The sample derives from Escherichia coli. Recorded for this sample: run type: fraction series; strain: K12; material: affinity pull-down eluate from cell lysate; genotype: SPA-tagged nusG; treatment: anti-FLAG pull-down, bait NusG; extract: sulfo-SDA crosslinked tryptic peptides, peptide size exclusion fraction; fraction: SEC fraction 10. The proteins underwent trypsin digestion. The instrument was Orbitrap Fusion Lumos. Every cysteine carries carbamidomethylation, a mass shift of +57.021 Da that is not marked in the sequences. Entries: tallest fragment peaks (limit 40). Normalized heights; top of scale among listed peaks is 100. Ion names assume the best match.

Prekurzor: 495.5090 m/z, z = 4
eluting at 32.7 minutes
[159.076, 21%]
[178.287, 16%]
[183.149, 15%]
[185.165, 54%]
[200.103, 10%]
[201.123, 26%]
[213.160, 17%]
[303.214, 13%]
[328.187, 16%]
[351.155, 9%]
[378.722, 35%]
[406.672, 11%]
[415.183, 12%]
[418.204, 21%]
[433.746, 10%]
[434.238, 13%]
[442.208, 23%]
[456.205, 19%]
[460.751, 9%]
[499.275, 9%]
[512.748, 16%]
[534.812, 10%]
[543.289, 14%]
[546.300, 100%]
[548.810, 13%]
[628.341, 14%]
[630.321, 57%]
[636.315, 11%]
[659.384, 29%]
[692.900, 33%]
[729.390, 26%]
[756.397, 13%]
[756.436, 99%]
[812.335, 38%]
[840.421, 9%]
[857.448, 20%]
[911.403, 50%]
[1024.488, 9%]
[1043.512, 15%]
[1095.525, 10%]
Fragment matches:
m/z 303.21: y_2
m/z 546.30: y_5
m/z 659.38: y_6
m/z 756.44: y_7
m/z 378.72: y_7 2+
m/z 534.81: y_10 2+
m/z 812.34: b_7
m/z 406.67: b_7 2+
m/z 911.40: b_8
m/z 456.21: b_8 2+
m/z 1024.49: b_9
m/z 512.75: b_9 2+
m/z 1095.53: b_10
m/z 433.75: y_8-H2O 2+
m/z 434.24: y_8-NH3 2+
m/z 185.17: int VL-CO
m/z 200.10: int AQ
m/z 213.16: int VL
Peptide: TCIHGDQVLAQPLGADRK
Estimated confidence: fairly confident, 90%
Calculated monoisotopic mass: 1978.0054 Da
Mass error: +0.7 ppm
Explained intensity: 58%
Bond coverage: 8 of 17
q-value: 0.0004
Species: Escherichia coli
Order taken from the database: T1-Q7, G14-D16, R17-K18